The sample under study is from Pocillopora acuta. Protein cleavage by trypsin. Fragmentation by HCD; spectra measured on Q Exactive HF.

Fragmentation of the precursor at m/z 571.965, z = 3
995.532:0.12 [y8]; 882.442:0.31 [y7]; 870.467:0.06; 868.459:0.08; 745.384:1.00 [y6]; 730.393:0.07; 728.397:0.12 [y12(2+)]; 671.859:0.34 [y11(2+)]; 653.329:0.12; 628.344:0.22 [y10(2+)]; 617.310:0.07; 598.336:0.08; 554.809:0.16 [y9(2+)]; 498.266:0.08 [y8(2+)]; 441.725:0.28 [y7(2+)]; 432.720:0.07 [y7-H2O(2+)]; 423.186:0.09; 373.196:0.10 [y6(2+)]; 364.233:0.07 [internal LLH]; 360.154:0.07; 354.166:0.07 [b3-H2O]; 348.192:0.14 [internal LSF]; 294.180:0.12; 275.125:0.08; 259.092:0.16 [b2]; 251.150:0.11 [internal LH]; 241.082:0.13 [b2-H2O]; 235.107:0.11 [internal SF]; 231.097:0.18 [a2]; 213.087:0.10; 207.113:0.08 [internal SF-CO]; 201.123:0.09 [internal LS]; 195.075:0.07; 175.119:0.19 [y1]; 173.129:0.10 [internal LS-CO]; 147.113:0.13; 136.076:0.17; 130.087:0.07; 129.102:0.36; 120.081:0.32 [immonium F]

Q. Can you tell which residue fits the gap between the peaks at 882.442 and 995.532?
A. The interval measures 113.090 and matches leucine or isoleucine (L/I), residue mass 113.084.

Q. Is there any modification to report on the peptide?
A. The answer is no.

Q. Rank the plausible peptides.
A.
#1 EELSFLLHPEESKR - near certain

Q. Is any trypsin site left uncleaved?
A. Missed cleavage count: 1; located after K13.

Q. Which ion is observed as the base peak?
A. What appears at m/z 745.384 is y6, namely the last 6 residues (PEESKR), charge 1+.

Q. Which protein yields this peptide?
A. EF-hand domain-containing protein (pdam_00000854, A0A3M6TVG3, Pocillopora damicornis), residues 211 to 224; number of other genes with the same peptide: 1.

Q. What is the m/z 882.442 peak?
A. The ion y7 gives the peak at m/z 882.442; it corresponds to the last 7 residues (HPEESKR), charge 1+.